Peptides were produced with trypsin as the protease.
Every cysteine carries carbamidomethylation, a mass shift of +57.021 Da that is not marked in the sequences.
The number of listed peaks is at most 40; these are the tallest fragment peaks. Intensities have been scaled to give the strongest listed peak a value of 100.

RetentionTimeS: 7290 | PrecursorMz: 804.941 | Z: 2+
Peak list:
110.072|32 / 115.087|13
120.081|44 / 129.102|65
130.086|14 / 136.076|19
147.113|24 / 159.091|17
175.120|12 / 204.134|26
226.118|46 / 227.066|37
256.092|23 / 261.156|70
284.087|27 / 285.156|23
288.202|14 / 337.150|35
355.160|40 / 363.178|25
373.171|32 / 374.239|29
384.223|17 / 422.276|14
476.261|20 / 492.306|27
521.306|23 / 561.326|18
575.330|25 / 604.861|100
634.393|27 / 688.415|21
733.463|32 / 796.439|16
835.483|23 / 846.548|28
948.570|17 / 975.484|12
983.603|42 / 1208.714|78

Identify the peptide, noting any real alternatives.
EDGVPQHLVLFLGGK, 0.99

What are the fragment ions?
| m/z | ion |
|---|---|
| 110.072 | imm H |
| 120.081 | imm F |
| 129.102 | y1-H2O |
| 130.086 | y1-NH3 |
| 147.113 | y1 |
| 204.134 | y2 |
| 226.118 | int(PQ) |
| 227.066 | b2-H2O |
| 261.156 | y3 |
| 284.087 | b3-H2O |
| 363.178 | int(PQH) |
| 373.171 | b7-H2O++ |
| 374.239 | y4 |
| 476.261 | int(PQHL) |
| 492.306 | y9++ |
| 521.306 | y5 |
| 575.330 | int(PQHLV) |
| 604.861 | y11++ |
| 634.393 | y6 |
| 688.415 | int(PQHLVL) |
| 733.463 | y7 |
| 846.548 | y8 |
| 975.484 | b9 |
| 983.603 | y9 |
| 1208.714 | y11 |

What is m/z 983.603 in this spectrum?
The peak at m/z 983.603 is the ion y9, which here means the last 9 residues (HLVLFLGGK), charge 1+.

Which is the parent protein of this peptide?
Collagen alpha-3(VI) chain (Col6a3, E9PWQ3), residues 1534 to 1548.

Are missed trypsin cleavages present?
It has none.